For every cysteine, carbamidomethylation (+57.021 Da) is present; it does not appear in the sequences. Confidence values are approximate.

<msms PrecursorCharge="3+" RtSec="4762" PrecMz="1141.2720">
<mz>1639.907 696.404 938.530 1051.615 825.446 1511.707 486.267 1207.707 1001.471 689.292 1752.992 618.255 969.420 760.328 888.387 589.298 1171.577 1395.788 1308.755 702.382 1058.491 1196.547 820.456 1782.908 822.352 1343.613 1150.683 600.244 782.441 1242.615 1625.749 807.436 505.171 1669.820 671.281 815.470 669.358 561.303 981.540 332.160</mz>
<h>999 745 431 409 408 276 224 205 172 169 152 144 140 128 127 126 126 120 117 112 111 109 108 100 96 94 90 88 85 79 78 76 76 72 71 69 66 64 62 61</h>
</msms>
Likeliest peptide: ASCDALAAQLGIAAEQVLPFSTGVILEPLPVDR, confident, 99%
Formula: C152H249N39O48S; Calculated mass: 3420.7963 Da; Mass error: -0.6 ppm; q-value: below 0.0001; Protein: Arginine biosynthesis bifunctional protein ArgJ (argJ, Q0K6N4); Protein positions: 98-130; Protein's organism: Cupriavidus necator; Observed mass: 3420.794 Da
Assignments: 486.267 (y4), 696.404 (y6), 825.446 (y7), 938.530 (y8), 1051.615 (y9), 1150.683 (y10), 1207.707 (y11), 1308.755 (y12), 1395.788 (y13), 1639.907 (y15), 820.456 (y15²⁺), 1752.992 (y16), 505.171 (b5), 618.255 (b6), 689.292 (b7), 760.328 (b8), 888.387 (b9), 1001.471 (b10), 1058.491 (b11), 1171.577 (b12), 1242.615 (b13), 1669.820 (b17), 1782.908 (b18), 807.436 (y7-H2O), 600.244 (b6-H2O), 671.281 (b7-H2O), 332.160 (internal PFS), 589.298 (internal PFSTGV)

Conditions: Sample origin: Cupriavidus necator H16. Experimental condition: strain: H16 (DSM 428); genome: GCA_000009285.2; material: whole cells; setting: chemostat steady state; medium: minimal medium, ammonium limitation (fructose carbon source); dilution rate: 0.20 per hour. Proteolysis: trypsin. Instrument: Q Exactive HF; fragmentation: HCD.